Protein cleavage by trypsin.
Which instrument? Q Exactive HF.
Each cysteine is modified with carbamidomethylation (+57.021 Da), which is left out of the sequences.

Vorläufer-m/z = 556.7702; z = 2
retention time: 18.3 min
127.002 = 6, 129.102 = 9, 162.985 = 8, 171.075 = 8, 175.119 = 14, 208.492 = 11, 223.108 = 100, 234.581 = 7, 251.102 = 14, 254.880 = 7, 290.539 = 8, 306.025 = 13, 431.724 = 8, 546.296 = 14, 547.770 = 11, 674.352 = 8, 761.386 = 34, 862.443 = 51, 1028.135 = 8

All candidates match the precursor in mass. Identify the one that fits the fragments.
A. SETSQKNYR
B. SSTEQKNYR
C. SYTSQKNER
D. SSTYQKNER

Answer: C

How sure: high
Ions assigned: y1 at 175.119; y4 at 546.296; y5 at 674.352; y6 at 761.386; y7 at 862.443; y7²⁺ at 431.724; b2 at 251.102; a2 at 223.108; precursor-H2O²⁺ at 547.770